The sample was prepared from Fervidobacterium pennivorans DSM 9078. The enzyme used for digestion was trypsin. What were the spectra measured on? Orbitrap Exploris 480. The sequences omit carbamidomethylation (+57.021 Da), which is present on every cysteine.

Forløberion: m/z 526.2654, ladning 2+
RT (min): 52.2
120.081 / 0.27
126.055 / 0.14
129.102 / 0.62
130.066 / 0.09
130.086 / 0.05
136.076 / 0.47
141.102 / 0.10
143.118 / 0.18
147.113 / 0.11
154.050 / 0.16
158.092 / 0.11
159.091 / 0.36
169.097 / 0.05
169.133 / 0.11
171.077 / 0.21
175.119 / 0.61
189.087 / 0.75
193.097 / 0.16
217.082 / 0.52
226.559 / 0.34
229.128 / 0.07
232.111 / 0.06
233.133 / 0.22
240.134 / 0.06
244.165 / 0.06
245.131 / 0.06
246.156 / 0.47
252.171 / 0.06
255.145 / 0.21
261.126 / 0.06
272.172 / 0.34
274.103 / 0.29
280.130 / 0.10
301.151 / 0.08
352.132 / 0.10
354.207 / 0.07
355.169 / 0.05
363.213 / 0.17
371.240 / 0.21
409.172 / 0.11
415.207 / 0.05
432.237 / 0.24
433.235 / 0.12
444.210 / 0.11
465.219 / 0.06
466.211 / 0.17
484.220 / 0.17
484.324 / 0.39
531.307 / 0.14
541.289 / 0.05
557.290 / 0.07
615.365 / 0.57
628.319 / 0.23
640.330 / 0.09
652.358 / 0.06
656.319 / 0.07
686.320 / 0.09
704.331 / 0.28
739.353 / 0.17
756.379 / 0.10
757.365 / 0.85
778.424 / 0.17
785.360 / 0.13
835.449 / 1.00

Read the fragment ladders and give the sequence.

Since the precursor at m/z 526.2654 has charge 2+, its neutral mass is 1050.516 Da.

y series (read from the C-terminus; start 19.018, water plus a proton):
y1 175.119: +156.101 = R
y2 272.172: +97.053 = P
y3 371.240: +99.068 = V
y4 484.324: +113.084 = L/I
y5 615.365: +131.041 = M
y6 778.424: +163.059 = Y
y7 835.449: +57.025 = G
The gap from the last y ion to the whole peptide (MH+) is 216.07, which corresponds to maybe D + T, or E + S; order not shown

b ladder from the N-terminus, baseline proton = 1.007:
b2 217.082: +216.075 = maybe D + T, or E + S; order not shown
b3 274.103: +57.021 = G

Result: <216.075>GYMLVPR, incomplete where a mass is shown. Read L as L or I.

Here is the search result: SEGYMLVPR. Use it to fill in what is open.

SE accounts for the 216.075 gap (calc. 216.075).
Whole peptide: calculated 1050.517 Da, measured 1050.516.

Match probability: 99%
Fragment annotation: 136.076 = Y immonium, 158.092 = y(1)-NH3, 175.119 = y(1), 189.087 = a(2), 217.082 = b(2), 245.131 = internal ML, 255.145 = y(2)-NH3, 272.172 = y(2), 274.103 = b(3), 352.132 = internal GYM, 371.240 = y(3), 465.219 = internal GYML, 484.324 = y(4), 615.365 = y(5), 778.424 = y(6), 835.449 = y(7)